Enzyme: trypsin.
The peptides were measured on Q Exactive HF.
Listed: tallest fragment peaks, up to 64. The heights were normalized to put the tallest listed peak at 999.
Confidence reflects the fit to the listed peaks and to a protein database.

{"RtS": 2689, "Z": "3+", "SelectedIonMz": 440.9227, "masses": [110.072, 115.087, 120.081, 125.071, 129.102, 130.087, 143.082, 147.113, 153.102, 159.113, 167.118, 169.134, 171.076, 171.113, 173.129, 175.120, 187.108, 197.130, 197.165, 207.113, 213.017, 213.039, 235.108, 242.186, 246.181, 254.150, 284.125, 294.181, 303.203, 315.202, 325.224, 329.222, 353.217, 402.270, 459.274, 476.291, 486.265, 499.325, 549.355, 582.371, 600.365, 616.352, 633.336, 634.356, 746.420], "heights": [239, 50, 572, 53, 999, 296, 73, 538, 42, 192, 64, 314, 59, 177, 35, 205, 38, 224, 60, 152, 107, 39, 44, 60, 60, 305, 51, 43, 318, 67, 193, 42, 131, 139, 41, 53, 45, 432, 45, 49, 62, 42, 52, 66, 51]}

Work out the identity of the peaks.
147.113 y1, 246.181 y2, 303.203 y3, 402.270 y4, 499.325 y5, 242.186 b2, 329.222 b3, 476.291 b4, 634.356 b6, 129.102 y1-H2O, 130.087 y1-NH3, 254.150 internal-PVG, 353.217 internal-PVGV, 120.081 imm(F)

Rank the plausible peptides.
1. KLSFTGSTPVGVK | confident

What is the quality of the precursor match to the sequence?
Calc. m/z 440.9222, error +1.0 ppm.

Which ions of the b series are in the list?
b2, b3, b4 and b6.

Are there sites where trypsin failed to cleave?
It contains 1, located after K1.

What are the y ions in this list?
y1, y2, y3, y4 and y5.